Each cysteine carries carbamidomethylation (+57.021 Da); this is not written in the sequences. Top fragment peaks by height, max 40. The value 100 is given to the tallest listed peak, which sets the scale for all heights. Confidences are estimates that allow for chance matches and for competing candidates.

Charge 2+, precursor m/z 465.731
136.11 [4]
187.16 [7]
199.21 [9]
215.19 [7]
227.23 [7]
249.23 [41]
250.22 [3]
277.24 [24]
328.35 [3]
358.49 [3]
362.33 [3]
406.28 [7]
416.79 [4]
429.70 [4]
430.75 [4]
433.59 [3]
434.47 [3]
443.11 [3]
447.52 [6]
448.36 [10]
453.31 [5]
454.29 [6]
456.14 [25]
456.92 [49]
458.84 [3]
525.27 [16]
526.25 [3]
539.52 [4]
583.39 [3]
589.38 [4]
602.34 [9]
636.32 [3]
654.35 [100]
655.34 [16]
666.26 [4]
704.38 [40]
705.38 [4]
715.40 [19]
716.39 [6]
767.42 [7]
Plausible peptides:
1. YLEYTNK (95%)
Modifications: none; Elemental formula: C43H63N9O14; Calculated monoisotopic mass: 929.4494 Da; Share of listed intensity explained: 55%; Bond coverage: 3 of 6; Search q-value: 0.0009; Observed mass: 929.447 Da; Stretches of unproven order: Y1-L2, T5-K7
Ion assignments:
ion	m/z
y3 +TNK	362.33
y4 +Y	525.27
y5 +E	654.35
b2 +YL	277.24
b3 +E	406.28
y5-H2O	636.32
a2	249.23
p-H2O²⁺	456.92
y4 iso1	526.25
y5 iso1	655.34

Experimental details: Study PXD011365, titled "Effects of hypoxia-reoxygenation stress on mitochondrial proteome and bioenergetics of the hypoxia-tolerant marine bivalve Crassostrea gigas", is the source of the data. Derived from Magallana gigas. Recorded for this sample: material: gill mitochondria; extract: phosphoprotein-enriched mitochondrial proteins. The digestion used trypsin. Fragmentation used: CID. MS2 resolution: low (0.5 m/z tolerance).